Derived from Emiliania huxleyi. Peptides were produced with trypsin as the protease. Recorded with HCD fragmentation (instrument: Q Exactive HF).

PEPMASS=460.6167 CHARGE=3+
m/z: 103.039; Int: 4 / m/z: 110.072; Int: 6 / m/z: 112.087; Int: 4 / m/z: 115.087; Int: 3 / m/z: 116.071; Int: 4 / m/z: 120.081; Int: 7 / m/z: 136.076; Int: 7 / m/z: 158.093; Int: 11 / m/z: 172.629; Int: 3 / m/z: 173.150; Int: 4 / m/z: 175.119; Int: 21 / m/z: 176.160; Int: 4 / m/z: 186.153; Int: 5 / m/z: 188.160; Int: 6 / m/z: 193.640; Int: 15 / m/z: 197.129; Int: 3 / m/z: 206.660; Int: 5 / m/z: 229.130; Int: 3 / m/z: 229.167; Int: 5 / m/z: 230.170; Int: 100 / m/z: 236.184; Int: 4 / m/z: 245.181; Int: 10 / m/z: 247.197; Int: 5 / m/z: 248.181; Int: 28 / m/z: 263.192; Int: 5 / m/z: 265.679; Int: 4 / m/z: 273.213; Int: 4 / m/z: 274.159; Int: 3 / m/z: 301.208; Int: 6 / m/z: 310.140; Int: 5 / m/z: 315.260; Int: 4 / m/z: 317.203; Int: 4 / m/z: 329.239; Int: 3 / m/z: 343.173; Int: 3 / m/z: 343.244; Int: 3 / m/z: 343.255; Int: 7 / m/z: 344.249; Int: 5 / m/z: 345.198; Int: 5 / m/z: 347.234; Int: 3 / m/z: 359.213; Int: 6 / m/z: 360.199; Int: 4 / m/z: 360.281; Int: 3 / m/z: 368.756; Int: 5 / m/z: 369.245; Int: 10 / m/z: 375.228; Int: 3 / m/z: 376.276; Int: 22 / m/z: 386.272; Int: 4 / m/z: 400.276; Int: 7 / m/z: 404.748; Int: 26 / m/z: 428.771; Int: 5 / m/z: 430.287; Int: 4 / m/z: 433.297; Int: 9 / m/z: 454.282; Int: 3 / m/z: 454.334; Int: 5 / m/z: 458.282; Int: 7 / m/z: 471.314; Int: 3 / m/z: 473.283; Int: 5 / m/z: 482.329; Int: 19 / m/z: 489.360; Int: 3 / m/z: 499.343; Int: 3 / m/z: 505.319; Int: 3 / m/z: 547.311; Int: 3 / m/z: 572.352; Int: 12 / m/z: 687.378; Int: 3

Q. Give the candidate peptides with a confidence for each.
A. [+229.1629]-RLPPDVLNAR
Probability: 99%

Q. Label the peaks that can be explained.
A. whole tag 230.170, b5^2+ 404.748, y1 175.119, b2-17 482.329, b1^2+ 193.640, y5 572.352, y1-17 158.093, y4 473.283, internal-PPD 310.140, immonium R-17 112.087, b1 386.272, y3 360.199, y3-17 343.173, b6^2+ 454.282, b4^2+ 347.234, y2-17 229.130, y6 687.378

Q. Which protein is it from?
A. Ubiquinol-cytochrome C reductase complex 14kD subunit (EHUX00137_LOCUS40745, R1DLK4), residues 64 to 73.

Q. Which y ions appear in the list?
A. y1, y3, y4, y5 and y6.